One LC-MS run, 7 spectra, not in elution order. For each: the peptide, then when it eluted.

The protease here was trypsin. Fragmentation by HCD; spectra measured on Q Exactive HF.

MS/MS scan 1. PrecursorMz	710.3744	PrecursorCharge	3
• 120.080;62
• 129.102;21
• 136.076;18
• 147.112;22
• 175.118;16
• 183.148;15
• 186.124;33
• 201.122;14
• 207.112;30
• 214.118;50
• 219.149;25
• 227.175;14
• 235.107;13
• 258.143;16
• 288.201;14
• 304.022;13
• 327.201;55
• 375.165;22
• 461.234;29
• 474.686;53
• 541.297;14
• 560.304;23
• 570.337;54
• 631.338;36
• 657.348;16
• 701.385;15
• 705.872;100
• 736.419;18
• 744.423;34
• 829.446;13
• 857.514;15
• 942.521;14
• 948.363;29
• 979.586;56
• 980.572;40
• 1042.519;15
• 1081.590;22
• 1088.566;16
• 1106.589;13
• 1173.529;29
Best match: SFSAVINPPQAC[Carbamidomethyl]ILAVGGAEK
Confidence: 0.99
Annotation:
* 120.080 = imm(F)
* 129.102 = y(1)-H2O
* 147.112 = y(1)
* 207.112 = a(2)
* 214.118 = internal VGG
* 235.107 = b(2)
* 258.143 = y(2)-H2O
* 327.201 = internal VIN
* 375.165 = b(4)-H2O
* 461.234 = y(5)
* 560.304 = y(6)
* 631.338 = y(7)
* 657.348 = y(13)^2+
* 705.872 = y(14)^2+
* 744.423 = y(8)
* 857.514 = y(9)
* 1088.566 = y(11)
Retention time: 100.7 min

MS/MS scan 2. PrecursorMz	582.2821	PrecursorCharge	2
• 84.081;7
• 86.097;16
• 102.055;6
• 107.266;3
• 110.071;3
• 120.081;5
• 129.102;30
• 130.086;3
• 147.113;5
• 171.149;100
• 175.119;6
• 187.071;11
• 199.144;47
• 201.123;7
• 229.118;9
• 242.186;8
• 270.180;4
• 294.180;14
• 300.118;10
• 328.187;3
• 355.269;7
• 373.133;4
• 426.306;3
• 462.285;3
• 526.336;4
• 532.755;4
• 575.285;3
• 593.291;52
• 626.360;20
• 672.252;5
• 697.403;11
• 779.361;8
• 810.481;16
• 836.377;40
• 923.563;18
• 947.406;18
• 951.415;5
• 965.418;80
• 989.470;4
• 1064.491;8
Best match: VVEGGEPSDFK
Confidence: 0.99
Annotation:
* 84.081 = imm(K-NH3)
* 102.055 = imm(E)
* 120.081 = imm(F)
* 129.102 = y(1)-H2O
* 130.086 = y(1)-NH3
* 147.113 = y(1)
* 171.149 = a(2)
* 187.071 = internal EG
* 199.144 = b(2)
* 201.123 = internal VE-CO
* 229.118 = internal VE
* 294.180 = y(2)
* 300.118 = internal PSD
* 328.187 = b(3)
* 373.133 = internal EGGE
* 532.755 = y(10)^2+
* 575.285 = y(5)-H2O
* 593.291 = y(5)
* 779.361 = y(7)
* 836.377 = y(8)
* 947.406 = y(9)-H2O
* 965.418 = y(9)
* 1064.491 = y(10)
Retention time: 47.8 min

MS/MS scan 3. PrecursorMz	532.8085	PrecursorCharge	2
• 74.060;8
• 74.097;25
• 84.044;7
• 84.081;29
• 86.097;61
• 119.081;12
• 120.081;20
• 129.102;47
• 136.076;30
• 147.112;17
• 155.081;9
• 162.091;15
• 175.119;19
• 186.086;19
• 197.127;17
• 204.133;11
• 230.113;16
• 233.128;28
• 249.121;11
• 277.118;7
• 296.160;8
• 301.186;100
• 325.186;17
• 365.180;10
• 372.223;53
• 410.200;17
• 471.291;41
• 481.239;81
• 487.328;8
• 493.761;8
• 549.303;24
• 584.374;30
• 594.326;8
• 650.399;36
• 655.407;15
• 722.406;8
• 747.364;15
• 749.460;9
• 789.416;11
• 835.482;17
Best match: [Gln->pyro-Glu]-QIANAIVAPGK
Confidence: 0.99
Annotation:
* 84.044 = a(1)
* 84.081 = imm(K-NH3)
* 86.097 = imm(L/I)
* 129.102 = y(1)-H2O
* 147.112 = y(1)
* 155.081 = internal PG
* 186.086 = internal AN
* 197.127 = a(2)
* 204.133 = y(2)
* 296.160 = b(3)
* 301.186 = y(3)
* 325.186 = internal VAPG
* 372.223 = y(4)
* 410.200 = b(4)
* 471.291 = y(5)
* 481.239 = b(5)
* 584.374 = y(6)
* 594.326 = b(6)
* 655.407 = y(7)
Retention time: 84.4 min

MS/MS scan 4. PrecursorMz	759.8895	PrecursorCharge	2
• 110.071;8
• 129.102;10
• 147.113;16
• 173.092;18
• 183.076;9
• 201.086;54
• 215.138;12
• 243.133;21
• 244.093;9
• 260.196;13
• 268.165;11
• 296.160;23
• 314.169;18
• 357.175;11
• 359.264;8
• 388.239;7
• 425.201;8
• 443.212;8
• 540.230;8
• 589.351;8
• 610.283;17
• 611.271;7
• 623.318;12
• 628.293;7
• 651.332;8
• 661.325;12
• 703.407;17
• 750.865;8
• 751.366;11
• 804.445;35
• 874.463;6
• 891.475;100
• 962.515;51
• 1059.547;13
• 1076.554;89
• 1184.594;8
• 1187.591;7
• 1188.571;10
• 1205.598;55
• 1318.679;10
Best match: EALENASTNTEVLK
Confidence: 0.99
Annotation:
* 129.102 = y(1)-H2O
* 147.113 = y(1)
* 173.092 = a(2)
* 183.076 = b(2)-H2O
* 201.086 = b(2)
* 215.138 = internal LE-CO
* 243.133 = internal LE
* 244.093 = internal EN
* 260.196 = y(2)
* 296.160 = b(3)-H2O
* 314.169 = b(3)
* 357.175 = internal LEN
* 359.264 = y(3)
* 425.201 = b(4)-H2O
* 443.212 = b(4)
* 540.230 = b(5)-NH3
* 589.351 = y(5)
* 610.283 = b(6)-H2O
* 611.271 = b(6)-NH3
* 628.293 = b(6)
* 651.332 = y(12)-NH3^2+
* 751.366 = p-NH3^2+
* 804.445 = y(7)
* 891.475 = y(8)
* 962.515 = y(9)
* 1076.554 = y(10)
* 1187.591 = y(11)-H2O
* 1188.571 = y(11)-NH3
* 1205.598 = y(11)
* 1318.679 = y(12)
Retention time: 58.9 min

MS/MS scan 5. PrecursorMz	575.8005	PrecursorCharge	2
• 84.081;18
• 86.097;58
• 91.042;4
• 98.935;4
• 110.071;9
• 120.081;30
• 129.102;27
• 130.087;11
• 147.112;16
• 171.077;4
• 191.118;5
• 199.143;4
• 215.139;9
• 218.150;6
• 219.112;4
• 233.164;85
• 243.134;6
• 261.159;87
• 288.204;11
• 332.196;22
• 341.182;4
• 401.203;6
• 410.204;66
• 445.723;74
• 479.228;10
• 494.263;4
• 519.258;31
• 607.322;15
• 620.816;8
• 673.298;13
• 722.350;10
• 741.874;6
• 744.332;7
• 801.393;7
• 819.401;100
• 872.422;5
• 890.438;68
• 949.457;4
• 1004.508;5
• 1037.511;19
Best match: IFAPDKC[Carbamidomethyl]TAK
Confidence: 0.99
Annotation:
* 84.081 = imm(K-NH3)
* 86.097 = imm(L/I)
* 120.081 = imm(F)
* 129.102 = y(1)-H2O
* 130.087 = y(1)-NH3
* 147.112 = y(1)
* 191.118 = internal FA-CO
* 218.150 = y(2)
* 219.112 = internal FA
* 233.164 = a(2)
* 261.159 = b(2)
* 332.196 = b(3)
* 341.182 = internal PDK
* 401.203 = y(7)-H2O^2+
* 410.204 = y(7)^2+
* 445.723 = y(8)^2+
* 479.228 = y(4)
* 519.258 = y(9)^2+
* 607.322 = y(5)
* 673.298 = internal PDKC[Carbamidomethyl]TA
* 722.350 = y(6)
* 801.393 = y(7)-H2O
* 819.401 = y(7)
* 872.422 = y(8)-H2O
* 890.438 = y(8)
* 1037.511 = y(9)
Retention time: 41.3 min

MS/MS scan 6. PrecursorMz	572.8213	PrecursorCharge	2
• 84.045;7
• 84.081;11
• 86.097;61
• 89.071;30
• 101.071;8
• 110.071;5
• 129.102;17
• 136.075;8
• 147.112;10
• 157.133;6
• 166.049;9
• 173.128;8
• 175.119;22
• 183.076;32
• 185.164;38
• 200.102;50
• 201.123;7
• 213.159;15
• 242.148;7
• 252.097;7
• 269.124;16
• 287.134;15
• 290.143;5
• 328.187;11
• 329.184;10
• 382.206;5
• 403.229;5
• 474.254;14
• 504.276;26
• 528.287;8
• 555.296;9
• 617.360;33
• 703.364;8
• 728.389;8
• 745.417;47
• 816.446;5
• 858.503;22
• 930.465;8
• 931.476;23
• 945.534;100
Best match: AQSLQLTIDR
Confidence: 0.99
Annotation:
* 84.045 = imm(Q-NH3)
* 86.097 = imm(L/I)
* 101.071 = imm(Q)
* 173.128 = internal SL-CO
* 175.119 = y(1)
* 183.076 = b(2)-NH3
* 200.102 = b(2)
* 201.123 = internal SL
* 242.148 = internal LQ
* 269.124 = b(3)-H2O
* 287.134 = b(3)
* 290.143 = y(2)
* 329.184 = internal QSL
* 382.206 = b(4)-H2O
* 403.229 = y(3)
* 504.276 = y(4)
* 617.360 = y(5)
* 728.389 = y(6)-NH3
* 745.417 = y(6)
* 858.503 = y(7)
* 945.534 = y(8)
Retention time: 66.7 min

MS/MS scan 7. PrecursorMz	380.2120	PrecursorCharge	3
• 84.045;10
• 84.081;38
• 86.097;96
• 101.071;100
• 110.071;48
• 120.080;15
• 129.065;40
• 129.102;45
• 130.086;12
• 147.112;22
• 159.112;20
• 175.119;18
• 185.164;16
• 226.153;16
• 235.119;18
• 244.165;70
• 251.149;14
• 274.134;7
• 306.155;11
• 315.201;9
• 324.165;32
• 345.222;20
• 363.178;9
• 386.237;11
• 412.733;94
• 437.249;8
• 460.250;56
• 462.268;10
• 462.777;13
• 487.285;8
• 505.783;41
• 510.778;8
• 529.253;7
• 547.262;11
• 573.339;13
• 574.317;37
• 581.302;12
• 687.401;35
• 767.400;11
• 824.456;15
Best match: GASVHVTTAAPK
Confidence: 0.99
Annotation:
* 84.081 = imm(K-NH3)
* 101.071 = a(2)
* 110.071 = imm(H)
* 129.065 = b(2)
* 129.102 = y(1)-H2O
* 130.086 = y(1)-NH3
* 147.112 = y(1)
* 226.153 = y(2)-H2O
* 244.165 = y(2)
* 306.155 = internal SVH-H2O
* 315.201 = y(3)
* 324.165 = internal SVH
* 386.237 = y(4)
* 412.733 = y(8)^2+
* 437.249 = internal VHVT
* 462.268 = y(9)^2+
* 487.285 = y(5)
* 505.783 = y(10)^2+
* 687.401 = y(7)
* 824.456 = y(8)
Retention time: 42.4 min